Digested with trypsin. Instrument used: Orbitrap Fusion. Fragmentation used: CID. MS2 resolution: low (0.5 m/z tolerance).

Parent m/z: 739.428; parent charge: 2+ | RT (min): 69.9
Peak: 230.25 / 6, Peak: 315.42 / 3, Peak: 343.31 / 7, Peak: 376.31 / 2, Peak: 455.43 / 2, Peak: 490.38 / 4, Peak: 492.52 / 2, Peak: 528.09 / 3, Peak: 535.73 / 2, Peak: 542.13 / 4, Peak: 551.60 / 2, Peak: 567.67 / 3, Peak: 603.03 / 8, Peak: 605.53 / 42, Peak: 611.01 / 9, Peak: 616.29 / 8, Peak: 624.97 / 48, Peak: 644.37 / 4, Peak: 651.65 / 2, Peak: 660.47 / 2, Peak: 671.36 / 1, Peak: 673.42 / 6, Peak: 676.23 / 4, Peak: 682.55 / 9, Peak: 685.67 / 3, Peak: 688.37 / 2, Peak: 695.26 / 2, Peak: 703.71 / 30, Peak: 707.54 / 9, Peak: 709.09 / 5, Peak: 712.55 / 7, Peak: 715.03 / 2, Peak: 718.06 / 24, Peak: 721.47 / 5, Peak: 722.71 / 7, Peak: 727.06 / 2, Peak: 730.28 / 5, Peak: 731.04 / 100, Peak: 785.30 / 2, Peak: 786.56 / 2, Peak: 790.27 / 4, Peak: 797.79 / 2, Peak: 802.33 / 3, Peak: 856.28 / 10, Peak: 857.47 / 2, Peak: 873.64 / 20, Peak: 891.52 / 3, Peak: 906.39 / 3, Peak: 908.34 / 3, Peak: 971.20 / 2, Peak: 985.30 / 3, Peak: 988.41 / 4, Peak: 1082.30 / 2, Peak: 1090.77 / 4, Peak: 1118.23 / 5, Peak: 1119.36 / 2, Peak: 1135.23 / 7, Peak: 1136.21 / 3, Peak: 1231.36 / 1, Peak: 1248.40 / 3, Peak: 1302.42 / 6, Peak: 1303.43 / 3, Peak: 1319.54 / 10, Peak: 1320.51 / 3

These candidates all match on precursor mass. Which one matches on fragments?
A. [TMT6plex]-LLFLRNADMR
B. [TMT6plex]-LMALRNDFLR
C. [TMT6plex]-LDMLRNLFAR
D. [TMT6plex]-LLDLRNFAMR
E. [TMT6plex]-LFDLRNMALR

Best fit: E

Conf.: 0.98
Identified fragments: b3 (605.53), y7 (873.64), b1 (343.31), a1 (315.42)